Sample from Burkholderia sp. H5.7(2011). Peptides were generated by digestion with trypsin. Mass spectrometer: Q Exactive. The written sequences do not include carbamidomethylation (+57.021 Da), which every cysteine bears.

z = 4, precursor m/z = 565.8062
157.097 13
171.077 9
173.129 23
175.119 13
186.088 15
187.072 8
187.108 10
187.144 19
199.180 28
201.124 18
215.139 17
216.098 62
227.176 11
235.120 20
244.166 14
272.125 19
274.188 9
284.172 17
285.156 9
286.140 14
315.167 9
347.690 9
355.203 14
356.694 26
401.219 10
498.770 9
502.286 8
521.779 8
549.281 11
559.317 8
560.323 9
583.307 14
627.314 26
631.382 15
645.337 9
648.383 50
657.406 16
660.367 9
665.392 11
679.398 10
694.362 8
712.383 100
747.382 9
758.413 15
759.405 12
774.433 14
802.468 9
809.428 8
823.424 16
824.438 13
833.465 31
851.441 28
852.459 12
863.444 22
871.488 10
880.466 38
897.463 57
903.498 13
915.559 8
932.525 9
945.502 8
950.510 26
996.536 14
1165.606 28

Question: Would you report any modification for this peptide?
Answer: Yes. To report: oxidation on M17.

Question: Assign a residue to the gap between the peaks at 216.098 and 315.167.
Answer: The observed gap, 99.069, agrees with the residue mass of valine (V), 99.068.

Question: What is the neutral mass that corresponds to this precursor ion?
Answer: Evaluating 4 × (m/z − 1.00728) gives 2259.196 Da.

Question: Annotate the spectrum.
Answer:
| m/z | ion |
|---|---|
| 284.172 | y2+ +HK |
| 355.203 | y3+ +A |
| 712.383 | y6+ +PM(+15.99)L |
| 356.694 | y6++ |
| 897.463 | y8+ +GQ |
| 996.536 | y9+ +V |
| 498.770 | y9++ |
| 216.098 | b2+ +TN |
| 315.167 | b3+ +V |
| 549.281 | b5+ +PH |
| 809.428 | b7+ +IF |
| 880.466 | b8+ +A |
| 1165.606 | b11+ +IGD |
| 583.307 | b11++ |
| 823.424 | b16++ |
| 648.383 | y6-CH4SO+ |
| 833.465 | y8-CH4SO+ |
| 645.337 | b6-NH3+ |
| 863.444 | b8-NH3+ |
| 272.125 | int GDV |
| 285.156 | int VGQ |
| 286.140 | int IGD |
| 679.398 | int PHIFAI |

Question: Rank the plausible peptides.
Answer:
1. TNVPHIFAIGDVVGQPM(+15.99)LAHK | 0.99

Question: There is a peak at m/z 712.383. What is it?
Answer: m/z 712.383 = y6+; the last 6 residues (PMLAHK), charge 1+.

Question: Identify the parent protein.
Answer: Dihydrolipoyl dehydrogenase (WS90_21670, A0A118KZ44, Burkholderia cepacia), residues 419 to 439 (not unique: other genes encoding it, 14).

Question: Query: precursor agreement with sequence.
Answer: The error is +5.4 ppm relative to the theoretical m/z of 565.8031.

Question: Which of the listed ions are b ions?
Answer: b2, b3, b5, b7, b8, b11 and b16.